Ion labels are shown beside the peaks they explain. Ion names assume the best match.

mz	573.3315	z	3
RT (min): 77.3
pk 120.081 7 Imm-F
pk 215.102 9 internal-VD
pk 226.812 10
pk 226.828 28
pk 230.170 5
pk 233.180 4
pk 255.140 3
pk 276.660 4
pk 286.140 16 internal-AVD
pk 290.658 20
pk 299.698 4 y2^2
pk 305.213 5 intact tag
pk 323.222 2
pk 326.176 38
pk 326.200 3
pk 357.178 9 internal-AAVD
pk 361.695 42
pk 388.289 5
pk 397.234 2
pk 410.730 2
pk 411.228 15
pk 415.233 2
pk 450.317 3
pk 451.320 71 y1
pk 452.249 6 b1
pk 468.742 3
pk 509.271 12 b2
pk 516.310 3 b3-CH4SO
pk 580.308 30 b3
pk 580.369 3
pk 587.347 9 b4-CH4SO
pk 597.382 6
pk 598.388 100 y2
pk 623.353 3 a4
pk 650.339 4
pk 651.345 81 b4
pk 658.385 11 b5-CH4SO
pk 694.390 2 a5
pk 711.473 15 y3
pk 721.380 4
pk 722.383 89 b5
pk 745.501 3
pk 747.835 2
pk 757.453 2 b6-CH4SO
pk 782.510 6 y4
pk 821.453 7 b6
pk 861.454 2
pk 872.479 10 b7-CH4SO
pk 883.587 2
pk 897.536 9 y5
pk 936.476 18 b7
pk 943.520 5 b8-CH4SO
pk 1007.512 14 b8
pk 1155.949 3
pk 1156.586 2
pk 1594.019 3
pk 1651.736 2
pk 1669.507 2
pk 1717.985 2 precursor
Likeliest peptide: [TMTpro]-M[Oxidation]GAAAVDALFK[TMTpro] 0.99
Mods: a TMTpro tag on the N-terminus, oxidation on M1 and a TMTpro tag on K11
Formula: C65[13C]14H130N14[15N]4O21S
Precursor mass error: -0.2 ppm
Intensity explained: 71%
Bonds covered: 10 of 10
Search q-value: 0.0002
Protein's organism: Bdellovibrio bacteriovorus
Measured neutral mass: 1716.973 Da
Order not shown by the fragments: none

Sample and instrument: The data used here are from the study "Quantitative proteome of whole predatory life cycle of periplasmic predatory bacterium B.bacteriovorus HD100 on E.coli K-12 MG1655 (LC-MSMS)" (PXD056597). Derived from Bdellovibrio bacteriovorus HD100. Sample conditions: strain: HD100 and K-12 MG1655; material: cell pellet; genotype: wild type; medium: Ca/HEPES buffer. Digestion: trypsin. Tandem mass spectra were obtained on Orbitrap Fusion Lumos.